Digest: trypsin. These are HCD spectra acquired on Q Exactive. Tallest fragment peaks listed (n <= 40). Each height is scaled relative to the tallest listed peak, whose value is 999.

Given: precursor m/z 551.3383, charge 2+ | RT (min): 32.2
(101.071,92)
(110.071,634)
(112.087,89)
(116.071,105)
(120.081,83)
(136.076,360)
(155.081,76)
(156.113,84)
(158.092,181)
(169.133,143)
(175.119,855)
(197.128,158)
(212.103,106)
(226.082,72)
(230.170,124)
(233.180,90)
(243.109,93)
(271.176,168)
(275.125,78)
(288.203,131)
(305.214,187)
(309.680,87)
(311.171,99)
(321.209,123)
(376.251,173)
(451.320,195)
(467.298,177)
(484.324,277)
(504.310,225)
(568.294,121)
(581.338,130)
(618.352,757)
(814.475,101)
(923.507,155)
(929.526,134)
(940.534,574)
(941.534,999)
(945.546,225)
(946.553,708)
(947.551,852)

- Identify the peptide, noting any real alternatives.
  #1 (tmtpro)-AQNPVLR | 99%

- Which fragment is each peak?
  y1 +R	175.119
y2 +L	288.203
y4 +PV	484.324
b1 +(tmtpro)-A	376.251
b2 +Q	504.310
b3 +N	618.352
b5 +PV	814.475
y1-NH3	158.092
y2-NH3	271.176
y4-NH3	467.298
y5-NH3	581.338
int(NPV)	311.171
imm. Q	101.071
imm. R-NH3	112.087
whole tag	305.214

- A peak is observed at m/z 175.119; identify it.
  The peak at m/z 175.119 belongs to y1, i.e. the last residue (R), charge 1+.

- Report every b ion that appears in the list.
  b1, b2, b3 and b5.

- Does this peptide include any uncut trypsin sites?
  Missed cleavages: none.

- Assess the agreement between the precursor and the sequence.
  The error is -0.6 ppm, given a calculated m/z of 551.3386.